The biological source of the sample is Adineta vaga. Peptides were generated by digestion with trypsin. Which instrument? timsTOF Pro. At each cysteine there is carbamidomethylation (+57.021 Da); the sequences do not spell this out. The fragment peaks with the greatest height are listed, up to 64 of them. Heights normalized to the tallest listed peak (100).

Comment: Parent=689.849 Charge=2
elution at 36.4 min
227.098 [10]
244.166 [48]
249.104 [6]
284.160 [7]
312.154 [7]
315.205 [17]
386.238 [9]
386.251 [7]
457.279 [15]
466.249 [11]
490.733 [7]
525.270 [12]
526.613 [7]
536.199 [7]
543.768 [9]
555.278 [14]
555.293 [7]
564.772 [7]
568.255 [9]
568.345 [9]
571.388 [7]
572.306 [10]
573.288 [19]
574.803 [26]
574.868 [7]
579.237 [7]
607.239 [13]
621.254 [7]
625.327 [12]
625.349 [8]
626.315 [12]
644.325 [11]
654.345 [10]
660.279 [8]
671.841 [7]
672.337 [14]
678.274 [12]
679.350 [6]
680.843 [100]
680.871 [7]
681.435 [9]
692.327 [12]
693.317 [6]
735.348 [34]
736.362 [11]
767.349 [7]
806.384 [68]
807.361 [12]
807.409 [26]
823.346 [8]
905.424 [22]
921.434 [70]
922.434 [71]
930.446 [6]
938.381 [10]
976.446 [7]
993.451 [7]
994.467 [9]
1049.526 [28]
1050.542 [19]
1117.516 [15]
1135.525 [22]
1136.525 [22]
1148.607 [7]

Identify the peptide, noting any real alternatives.
ETVKDAYDAAAPK
Confidence: 99%
Could also be: none found

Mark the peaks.
244.166 y2
315.205 y3
386.238 y4
457.279 y5
572.306 y6
921.434 y9
1049.526 y10
525.270 y10²⁺
1148.607 y11
574.803 y11²⁺
625.327 y12²⁺
573.288 b5
644.325 b6
993.451 b9
1135.525 b11
312.154 b3-H2O
555.278 b5-H2O
626.315 b6-H2O
1117.516 b11-H2O
680.843 p-H2O²⁺
922.434 y9 isotope
1136.525 b11 isotope